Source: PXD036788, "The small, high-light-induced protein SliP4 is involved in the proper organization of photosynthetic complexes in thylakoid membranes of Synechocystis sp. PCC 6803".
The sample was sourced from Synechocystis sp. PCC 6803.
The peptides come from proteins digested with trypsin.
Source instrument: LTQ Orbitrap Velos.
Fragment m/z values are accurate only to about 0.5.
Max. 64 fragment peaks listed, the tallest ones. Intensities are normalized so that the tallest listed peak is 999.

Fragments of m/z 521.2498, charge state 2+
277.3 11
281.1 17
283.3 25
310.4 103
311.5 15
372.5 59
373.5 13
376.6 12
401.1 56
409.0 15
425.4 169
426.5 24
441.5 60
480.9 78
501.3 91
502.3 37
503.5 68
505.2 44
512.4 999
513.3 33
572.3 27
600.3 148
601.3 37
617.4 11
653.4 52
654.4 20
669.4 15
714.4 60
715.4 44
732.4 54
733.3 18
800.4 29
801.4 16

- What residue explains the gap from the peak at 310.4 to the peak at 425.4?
  That is a gap of 115.0, so it matches aspartate (D) (residue mass 115.0).

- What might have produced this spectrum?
  QIM[+15.9949]EVDYK, probability 98%

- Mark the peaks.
    512.4 p-H2O++
  425.4 y3
  600.3 b5-NH3
  310.4 y2
  501.3 b4-NH3
  714.4 b6-H2O
  732.4 b6
  653.4 y5
  502.3 b4-NH3 isotope
  601.3 b5-NH3 isotope
  800.4 y6
  426.5 y3 isotope
  654.4 y5 isotope
  733.3 b6 isotope
  801.4 y6 isotope
  617.4 b5

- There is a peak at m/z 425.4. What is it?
  The peak at m/z 425.4 is assigned to y3, which represents the last 3 residues (DYK), charge 1+.

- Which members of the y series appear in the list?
  y2, y3, y5 and y6.